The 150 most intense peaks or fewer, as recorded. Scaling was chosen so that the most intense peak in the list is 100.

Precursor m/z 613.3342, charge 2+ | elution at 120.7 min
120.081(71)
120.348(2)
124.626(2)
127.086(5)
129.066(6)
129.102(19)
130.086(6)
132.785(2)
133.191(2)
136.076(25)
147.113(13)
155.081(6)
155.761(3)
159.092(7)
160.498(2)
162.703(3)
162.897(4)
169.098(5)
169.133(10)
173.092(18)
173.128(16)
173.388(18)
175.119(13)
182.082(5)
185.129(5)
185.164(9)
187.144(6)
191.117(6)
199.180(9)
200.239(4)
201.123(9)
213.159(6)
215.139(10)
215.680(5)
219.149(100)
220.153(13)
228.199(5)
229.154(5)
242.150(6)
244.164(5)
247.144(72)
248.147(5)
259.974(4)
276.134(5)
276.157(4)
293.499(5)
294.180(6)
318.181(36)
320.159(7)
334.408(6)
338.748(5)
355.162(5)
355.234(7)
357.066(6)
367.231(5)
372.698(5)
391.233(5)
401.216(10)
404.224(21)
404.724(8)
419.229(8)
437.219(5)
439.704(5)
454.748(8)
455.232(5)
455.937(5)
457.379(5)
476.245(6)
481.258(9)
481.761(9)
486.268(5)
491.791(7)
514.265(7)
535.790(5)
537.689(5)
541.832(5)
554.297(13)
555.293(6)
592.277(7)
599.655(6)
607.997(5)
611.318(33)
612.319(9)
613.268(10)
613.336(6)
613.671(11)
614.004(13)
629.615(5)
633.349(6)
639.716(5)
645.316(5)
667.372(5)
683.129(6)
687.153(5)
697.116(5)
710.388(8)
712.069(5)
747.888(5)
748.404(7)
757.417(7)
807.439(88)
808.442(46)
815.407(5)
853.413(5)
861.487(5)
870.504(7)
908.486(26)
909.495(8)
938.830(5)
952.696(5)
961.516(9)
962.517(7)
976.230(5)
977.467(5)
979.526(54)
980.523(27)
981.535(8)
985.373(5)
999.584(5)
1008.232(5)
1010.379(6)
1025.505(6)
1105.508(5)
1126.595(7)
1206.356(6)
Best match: VFATPVGPYFK
ID confidence: secure
Chemical formula: C62H88N12O14
Calculated monoisotopic mass: 1224.6543 Da
Precursor mass error: -0.4 ppm
Explained intensity: 62%
Cleavages seen: 9 of 10
Neutral mass: 1224.654 Da
Annotated peaks: 219.149: a2; 807.439: y7; 247.144: b2; 120.081: imm F; 979.526: y9; 808.442: y7 M+1; 318.181: b3; 611.318: y5; 980.523: y9 M+1; 908.486: y8; 136.076: imm Y; 404.224: y7(2+); 129.102: y1-18; 173.092: internal-AT; 554.297: y4; 220.153: a2 M+1; 147.113: y1; 401.216: b4-18; 481.761: y9-18(2+) M+1; 961.516: y9-18; 612.319: y5 M+1; 481.258: y9-18(2+); 419.229: b4; 454.748: y8(2+); 404.724: y7(2+) M+1; 909.495: y8 M+1; 710.388: y6; 514.265: internal-PVGPY; 320.159: internal-FAT; 1126.595: y10; 962.517: y9-18 M+1; 613.336: p(2+); 130.086: y1-17; 294.180: y2; 155.081: internal-GP; 127.086: internal-GP-28; 248.147: b2 M+1; 391.233: a4

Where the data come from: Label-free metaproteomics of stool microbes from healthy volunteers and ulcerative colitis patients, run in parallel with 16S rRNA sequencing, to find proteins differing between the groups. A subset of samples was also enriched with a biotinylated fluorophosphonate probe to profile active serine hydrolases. Sample conditions: organism: human gut microbiota; material: fecal microbes (stool). The peptides result from digestion with trypsin. How were the spectra acquired? On Orbitrap Fusion, using HCD.